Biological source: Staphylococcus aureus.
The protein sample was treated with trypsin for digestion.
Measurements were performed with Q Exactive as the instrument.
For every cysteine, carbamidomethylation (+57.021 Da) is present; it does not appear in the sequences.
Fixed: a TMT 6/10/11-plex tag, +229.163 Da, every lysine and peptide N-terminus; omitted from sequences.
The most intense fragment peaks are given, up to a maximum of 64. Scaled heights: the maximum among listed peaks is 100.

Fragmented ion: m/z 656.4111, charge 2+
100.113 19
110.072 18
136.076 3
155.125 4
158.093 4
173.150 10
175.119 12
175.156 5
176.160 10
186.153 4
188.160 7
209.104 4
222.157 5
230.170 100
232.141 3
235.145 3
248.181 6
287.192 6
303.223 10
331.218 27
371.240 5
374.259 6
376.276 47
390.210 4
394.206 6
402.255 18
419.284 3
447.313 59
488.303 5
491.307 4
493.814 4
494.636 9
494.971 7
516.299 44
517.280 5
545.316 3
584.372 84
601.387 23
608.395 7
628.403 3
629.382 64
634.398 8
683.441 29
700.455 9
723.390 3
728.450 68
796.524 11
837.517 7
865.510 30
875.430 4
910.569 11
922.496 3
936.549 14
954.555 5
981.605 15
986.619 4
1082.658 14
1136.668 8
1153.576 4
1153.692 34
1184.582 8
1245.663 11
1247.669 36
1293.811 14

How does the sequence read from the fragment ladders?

Taking the precursor at m/z 656.4111 with its charge of 2+, we get a neutral mass of 1310.808 Da.

From the C-terminus, the y series, with water plus one proton (19.018) as its origin:
y1 376.276: +357.258 = K(+229.16)
y2 447.313: +71.037 = A
y3 584.372: +137.059 = H
y4 683.441: +99.069 = V
y5 796.524: +113.083 = L/I
y6 910.569: +114.045 = N
y7 981.605: +71.036 = A
Subtract the last y ion from the whole peptide (MH+): 330.21 = T with the terminal +229.16

b series | from N-terminus | start H+ (1.007):
b1 331.218: +330.211 = T with the terminal +229.16
b2 402.255: +71.037 = A
b3 516.299: +114.044 = N
b4 629.382: +113.083 = L/I
b5 728.450: +99.068 = V
b6 865.510: +137.060 = H
b7 936.549: +71.039 = A
Going from the last b ion to the whole peptide (MH+ minus water): 357.26 = K(+229.16)

matched_peptide = TANLVHAK; calculated_mass = 1310.808 Da. Note that the steps do not separate L from I.

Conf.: very strong, 99%
Annotation: 376.276 -> y1, 447.313 -> y2, 584.372 -> y3, 683.441 -> y4, 796.524 -> y5, 910.569 -> y6, 981.605 -> y7, 491.307 -> y7++, 331.218 -> b1, 402.255 -> b2, 516.299 -> b3, 629.382 -> b4, 728.450 -> b5, 865.510 -> b6, 936.549 -> b7, 303.223 -> a1, 374.259 -> a2, 488.303 -> a3, 601.387 -> a4, 700.455 -> a5, 837.517 -> a6, 209.104 -> HA internal, 110.072 -> H immonium, 230.170 -> intact tag